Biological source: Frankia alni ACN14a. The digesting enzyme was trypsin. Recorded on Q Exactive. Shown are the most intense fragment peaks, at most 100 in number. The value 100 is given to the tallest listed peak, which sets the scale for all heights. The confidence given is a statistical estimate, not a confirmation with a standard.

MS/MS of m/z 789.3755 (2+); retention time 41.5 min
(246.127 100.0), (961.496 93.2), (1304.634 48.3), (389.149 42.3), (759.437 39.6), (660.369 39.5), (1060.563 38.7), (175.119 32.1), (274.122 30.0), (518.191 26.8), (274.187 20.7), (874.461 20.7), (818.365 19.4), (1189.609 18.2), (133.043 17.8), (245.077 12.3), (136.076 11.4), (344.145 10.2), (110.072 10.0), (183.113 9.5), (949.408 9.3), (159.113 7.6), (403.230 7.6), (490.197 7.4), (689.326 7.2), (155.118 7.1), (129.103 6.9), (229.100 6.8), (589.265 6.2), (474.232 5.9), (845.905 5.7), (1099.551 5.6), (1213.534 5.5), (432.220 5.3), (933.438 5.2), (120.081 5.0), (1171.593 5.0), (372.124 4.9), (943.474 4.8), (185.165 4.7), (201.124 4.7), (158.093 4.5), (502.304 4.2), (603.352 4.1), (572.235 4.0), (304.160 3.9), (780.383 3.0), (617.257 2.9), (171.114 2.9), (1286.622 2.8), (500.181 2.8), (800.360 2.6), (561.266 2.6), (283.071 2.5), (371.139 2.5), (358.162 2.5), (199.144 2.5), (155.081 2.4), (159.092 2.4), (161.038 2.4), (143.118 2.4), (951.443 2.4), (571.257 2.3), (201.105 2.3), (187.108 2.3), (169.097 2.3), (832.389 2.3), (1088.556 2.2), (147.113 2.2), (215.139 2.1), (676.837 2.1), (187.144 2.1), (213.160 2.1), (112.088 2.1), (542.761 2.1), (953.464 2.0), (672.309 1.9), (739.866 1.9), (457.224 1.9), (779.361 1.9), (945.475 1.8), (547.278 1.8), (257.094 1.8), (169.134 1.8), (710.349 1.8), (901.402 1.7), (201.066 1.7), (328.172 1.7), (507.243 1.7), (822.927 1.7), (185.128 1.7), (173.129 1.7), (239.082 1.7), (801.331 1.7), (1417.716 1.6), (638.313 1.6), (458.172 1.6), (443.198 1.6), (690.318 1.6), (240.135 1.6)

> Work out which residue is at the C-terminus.
Arginine (R)

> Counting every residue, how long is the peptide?
14 amino acid residues.

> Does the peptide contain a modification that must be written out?
Yes, namely carbamidomethylation on C1.

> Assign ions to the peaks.
112.088 imm. R-NH3; 133.043 a1+; 158.093 y1-NH3+; 159.113 int. VS-CO; 169.097 int. VS-H2O; 173.129 int. TV-CO; 175.119 y1+; 183.113 int. TV-H2O; 187.108 int. VS; 201.124 int. TV; 245.077 int. DE; 246.127 a2+; 274.122 b2+; 274.187 y2+; 344.145 int. DEV; 358.162 int. LDE; 371.139 b3-H2O+; 389.149 b3+; 403.230 y3+; 490.197 a4+; 500.181 b4-H2O+; 502.304 y4+; 518.191 b4+; 589.265 a5+; 603.352 y5+; 617.257 b5+; 660.369 y6+; 759.437 y7+; 874.461 y8+; 961.496 y9+; 1060.563 y10+; 1171.593 y11-H2O+; 1189.609 y11+; 1286.622 y12-H2O+; 1304.634 y12+; 1417.716 y13+

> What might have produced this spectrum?
#1 C(cam)LDEVSDVGTVEVR: 0.99

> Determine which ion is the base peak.
The annotation at m/z 246.127 is a2+, which stands for the first 2 residues (CL), charge 1+, minus CO.

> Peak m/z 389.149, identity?
The peak at m/z 389.149 is b3+: the first 3 residues (CLD), charge 1+.